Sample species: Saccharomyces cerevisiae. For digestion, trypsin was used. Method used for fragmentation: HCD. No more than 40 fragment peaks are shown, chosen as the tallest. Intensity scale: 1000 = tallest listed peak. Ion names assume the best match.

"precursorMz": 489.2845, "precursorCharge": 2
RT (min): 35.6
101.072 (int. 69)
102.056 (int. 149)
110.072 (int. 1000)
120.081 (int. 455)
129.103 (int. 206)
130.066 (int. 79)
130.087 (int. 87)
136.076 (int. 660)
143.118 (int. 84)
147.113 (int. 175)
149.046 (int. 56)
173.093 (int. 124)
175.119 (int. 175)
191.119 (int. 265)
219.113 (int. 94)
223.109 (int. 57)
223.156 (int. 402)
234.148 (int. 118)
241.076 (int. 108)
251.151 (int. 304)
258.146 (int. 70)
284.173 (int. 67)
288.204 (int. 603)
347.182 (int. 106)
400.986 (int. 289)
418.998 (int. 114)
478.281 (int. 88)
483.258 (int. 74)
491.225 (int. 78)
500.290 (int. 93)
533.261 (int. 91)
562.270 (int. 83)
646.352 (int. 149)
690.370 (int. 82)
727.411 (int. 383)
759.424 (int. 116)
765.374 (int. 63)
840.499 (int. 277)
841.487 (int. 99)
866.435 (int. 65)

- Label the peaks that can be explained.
  y1 at 175.12, y2 at 288.20, y4 at 500.29, y6 at 727.41, y7 at 840.50, b2 at 251.15, b4 at 478.28, b6 at 690.37, y4-NH3 at 483.26, b3-H2O at 347.18, a2 at 223.16, Imm-H at 110.07

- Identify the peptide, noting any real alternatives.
  HLNIPDLR
Chance of being right: 99%

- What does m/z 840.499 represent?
  The peak at m/z 840.499 is y7: the last 7 residues (LNIPDLR), charge 1+.

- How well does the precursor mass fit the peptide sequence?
  The expected m/z is 489.2800, making the error +9.2 ppm.